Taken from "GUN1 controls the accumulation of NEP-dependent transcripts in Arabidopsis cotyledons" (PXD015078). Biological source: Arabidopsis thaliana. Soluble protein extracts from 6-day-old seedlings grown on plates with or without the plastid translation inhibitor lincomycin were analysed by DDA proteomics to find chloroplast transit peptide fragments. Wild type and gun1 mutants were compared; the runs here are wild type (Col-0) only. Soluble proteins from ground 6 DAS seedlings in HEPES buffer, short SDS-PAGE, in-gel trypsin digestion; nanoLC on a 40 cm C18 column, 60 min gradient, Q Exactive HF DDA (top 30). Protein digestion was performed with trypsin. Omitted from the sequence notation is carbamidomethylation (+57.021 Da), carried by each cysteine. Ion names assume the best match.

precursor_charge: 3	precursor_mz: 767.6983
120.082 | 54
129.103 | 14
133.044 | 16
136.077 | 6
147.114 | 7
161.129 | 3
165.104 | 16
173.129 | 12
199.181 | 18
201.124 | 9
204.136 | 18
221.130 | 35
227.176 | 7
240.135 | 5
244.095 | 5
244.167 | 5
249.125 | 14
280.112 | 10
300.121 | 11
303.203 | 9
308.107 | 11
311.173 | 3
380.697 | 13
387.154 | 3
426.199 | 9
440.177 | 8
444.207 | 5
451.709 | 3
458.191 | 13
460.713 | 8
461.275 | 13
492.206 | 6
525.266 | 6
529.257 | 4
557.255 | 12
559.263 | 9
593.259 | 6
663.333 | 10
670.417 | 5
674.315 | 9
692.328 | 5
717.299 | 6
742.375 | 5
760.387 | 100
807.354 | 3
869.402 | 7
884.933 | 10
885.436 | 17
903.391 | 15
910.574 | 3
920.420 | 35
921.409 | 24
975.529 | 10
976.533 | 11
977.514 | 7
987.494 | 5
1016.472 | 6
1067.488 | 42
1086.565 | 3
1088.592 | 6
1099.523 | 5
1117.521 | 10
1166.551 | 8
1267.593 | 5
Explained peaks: 147.114 [y1] | 204.136 [y2] | 303.203 [y3] | 461.275 [y5] | 663.333 [y7] | 760.387 [y8] | 380.697 [y8++] | 920.420 [y9] | 460.713 [y9++] | 1067.488 [y10] | 1166.551 [y11] | 1267.593 [y12] | 249.125 [b2] | 492.206 [b4] | 593.259 [b5] | 692.328 [b6] | 807.354 [b7] | 921.409 [b9] | 129.103 [y1-H2O] | 742.375 [y8-H2O] | 451.709 [y9-H2O++] | 674.315 [b6-H2O] | 903.391 [b9-H2O] | 1016.472 [b10-H2O] | 1117.521 [b11-H2O] | 221.130 [a2] | 173.129 [int(TV-CO)] | 201.124 [int(TV)] | 244.095 [int(QD)] | 280.112 [int(FC-CO)] | 300.121 [int(PSD)] | 308.107 [int(FC)] | 387.154 [int(PSDS)] | 458.191 [int(PSDSA)] | 557.255 [int(PSDSAV)] | 120.082 [immonium F] | 133.044 [immonium C(cam)]
Likeliest peptide: TFQDTVDGGLTVFCPSDSAVGK
P(correct): 99%
Competing matches: nothing close
Molecular formula: C99H153N25O36S
Explained intensity: 74%
Bond coverage: 16 of 21